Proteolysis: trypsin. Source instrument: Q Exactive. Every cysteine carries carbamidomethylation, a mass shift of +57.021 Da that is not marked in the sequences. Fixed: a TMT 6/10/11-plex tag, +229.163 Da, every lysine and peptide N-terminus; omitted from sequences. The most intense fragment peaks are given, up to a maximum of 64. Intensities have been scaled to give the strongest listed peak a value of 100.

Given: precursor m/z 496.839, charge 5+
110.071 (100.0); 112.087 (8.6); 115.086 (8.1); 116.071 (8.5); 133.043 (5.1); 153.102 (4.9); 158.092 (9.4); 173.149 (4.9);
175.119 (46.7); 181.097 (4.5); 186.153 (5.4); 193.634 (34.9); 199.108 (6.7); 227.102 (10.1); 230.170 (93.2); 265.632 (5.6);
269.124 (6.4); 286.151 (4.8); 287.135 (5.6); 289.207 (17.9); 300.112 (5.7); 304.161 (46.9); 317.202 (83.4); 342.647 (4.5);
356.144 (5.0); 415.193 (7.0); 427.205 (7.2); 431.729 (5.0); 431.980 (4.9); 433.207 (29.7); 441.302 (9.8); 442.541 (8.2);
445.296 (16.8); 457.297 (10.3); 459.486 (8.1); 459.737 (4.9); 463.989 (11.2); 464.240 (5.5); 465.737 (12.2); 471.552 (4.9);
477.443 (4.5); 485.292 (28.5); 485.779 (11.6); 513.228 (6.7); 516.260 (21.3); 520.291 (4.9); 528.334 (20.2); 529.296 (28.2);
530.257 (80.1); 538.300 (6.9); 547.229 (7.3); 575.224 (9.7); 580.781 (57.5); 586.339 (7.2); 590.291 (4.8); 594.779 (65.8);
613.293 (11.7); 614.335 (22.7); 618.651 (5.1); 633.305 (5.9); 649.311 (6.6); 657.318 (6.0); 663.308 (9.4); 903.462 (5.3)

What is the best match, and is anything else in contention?
SPAECREEHSKT[Phospho]PEER
Match probability: 98%

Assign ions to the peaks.
110.07,Imm-H
112.09,Imm-R-NH3
133.04,Imm-C(cam)
158.09,y1-NH3
175.12,y1
199.11,int PE-CO
227.10,int PE
230.17,intact tag
265.63,y4 2+
286.15,y2-H2O
287.14,y2-NH3
289.21,a1
304.16,y2
317.20,b1
356.14,int PEE
415.19,y3-H2O
433.21,y3
442.54,b9 3+
445.30,int SK
457.30,a3
465.74,b6 2+
471.55,b10 3+
485.29,b3
485.78,y6-H3PO4 2+
513.23,y4-NH3
529.30,y7-H3PO4 2+
530.26,y4
575.22,int ECRE
586.34,a4
594.78,b8 2+
613.29,y5-H3PO4
614.34,b4
663.31,b9 2+

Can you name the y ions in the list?
y1, y2, y3 and y4.

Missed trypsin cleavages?
The sequence shows 2: after R6 and K11.

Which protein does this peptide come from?
182 kDa tankyrase-1-binding protein (TNKS1BP1, Q9C0C2), residues 228 to 243.